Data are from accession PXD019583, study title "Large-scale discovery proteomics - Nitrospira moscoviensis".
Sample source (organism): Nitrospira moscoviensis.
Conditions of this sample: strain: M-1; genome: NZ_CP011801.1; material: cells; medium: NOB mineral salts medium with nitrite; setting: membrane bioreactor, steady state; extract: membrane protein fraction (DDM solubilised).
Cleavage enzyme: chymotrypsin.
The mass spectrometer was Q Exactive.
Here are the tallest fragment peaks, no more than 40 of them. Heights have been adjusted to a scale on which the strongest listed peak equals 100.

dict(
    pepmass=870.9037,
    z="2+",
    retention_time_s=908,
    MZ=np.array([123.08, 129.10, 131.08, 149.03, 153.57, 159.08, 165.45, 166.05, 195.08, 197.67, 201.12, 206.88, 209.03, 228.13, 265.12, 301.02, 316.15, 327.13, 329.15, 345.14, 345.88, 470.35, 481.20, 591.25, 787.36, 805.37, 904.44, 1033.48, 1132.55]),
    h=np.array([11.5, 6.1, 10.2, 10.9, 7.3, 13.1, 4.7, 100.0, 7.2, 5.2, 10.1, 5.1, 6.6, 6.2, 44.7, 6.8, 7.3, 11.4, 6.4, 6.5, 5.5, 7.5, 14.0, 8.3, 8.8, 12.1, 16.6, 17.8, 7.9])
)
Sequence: SASTDSGKAVEVQTDVM[Oxidation]
Match probability: 99%
Mods: oxidation on M17
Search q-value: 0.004
Protein's organism: Nitrospira moscoviensis
Order not fixed by the main ion series: S1-A2, S3-A9, T14-D15
Fragment assignments:
- y1, 166.05
- y2, 265.12
- b11, 1033.48
- b10, 904.44
- y4, 481.20
- b2, 159.08
- b9, 805.37
- int(QTD-H2O), 327.13
- a2, 131.08
- y2-CH4SO, 201.12
- b9-H2O, 787.36
- y5-H2O, 591.25
- b12, 1132.55
- y3-CH4SO, 316.15
- int(QTD), 345.14
- b4-H2O, 329.15
- int(VQ), 228.13